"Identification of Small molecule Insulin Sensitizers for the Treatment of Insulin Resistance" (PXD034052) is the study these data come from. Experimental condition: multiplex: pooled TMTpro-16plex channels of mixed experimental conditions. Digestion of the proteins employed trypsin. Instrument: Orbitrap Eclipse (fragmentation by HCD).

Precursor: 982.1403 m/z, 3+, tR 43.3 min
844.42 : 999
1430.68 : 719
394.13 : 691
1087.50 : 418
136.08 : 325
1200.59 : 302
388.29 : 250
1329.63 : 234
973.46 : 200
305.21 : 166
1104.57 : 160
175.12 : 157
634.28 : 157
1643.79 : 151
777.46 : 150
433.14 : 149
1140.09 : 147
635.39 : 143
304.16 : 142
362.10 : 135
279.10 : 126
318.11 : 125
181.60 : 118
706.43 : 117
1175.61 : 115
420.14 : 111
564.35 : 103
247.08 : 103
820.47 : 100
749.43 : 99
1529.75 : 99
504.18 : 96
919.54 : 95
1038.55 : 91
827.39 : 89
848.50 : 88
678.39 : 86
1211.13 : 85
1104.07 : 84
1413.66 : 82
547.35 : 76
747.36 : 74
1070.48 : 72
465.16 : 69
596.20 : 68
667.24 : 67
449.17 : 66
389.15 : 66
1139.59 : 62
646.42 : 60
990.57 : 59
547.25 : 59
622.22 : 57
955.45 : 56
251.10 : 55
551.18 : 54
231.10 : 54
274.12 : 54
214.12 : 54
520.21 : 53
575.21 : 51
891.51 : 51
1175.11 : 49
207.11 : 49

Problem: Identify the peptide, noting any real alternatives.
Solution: YDDMAAAMK[TMTpro]NVTELNEPLSNEER - firm, 99%

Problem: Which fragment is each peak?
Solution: y1 = 175.12 | y2 = 304.16 | y4 = 547.25 | y5 = 634.28 | y6 = 747.36 | y7 = 844.42 | y8 = 973.46 | y9 = 1087.50 | y10 = 1200.59 | y11 = 1329.63 | y12 = 1430.68 | y13 = 1529.75 | y14 = 1643.79 | y15++ = 1038.55 | y16++ = 1104.07 | y17++ = 1139.59 | y18++ = 1175.11 | b2 = 279.10 | b3 = 394.13 | b5 = 596.20 | b6 = 667.24 | y7-NH3 = 827.39 | y8-H2O = 955.45 | y9-NH3 = 1070.48 | y12-NH3 = 1413.66 | a2 = 251.10 | NV internal = 214.12 | TE internal = 231.10 | DM internal = 247.08 | MAA internal = 274.12 | DMA internal = 318.11 | DDM internal = 362.10 | DMAA internal = 389.15 | DDMA internal = 433.14 | K[TMTpro]N internal = 547.35 | MK[TMTpro] internal = 564.35 | AMK[TMTpro] internal = 635.39 | K[TMTpro]NV internal = 646.42 | MK[TMTpro]N internal = 678.39 | AAMK[TMTpro] internal = 706.43 | AMK[TMTpro]N internal = 749.43 | MK[TMTpro]NV internal = 777.46 | Imm-Y = 136.08 | tag ion = 305.21 | y16++ isotope = 1104.57 | y17++ isotope = 1140.09 | y18++ isotope = 1175.61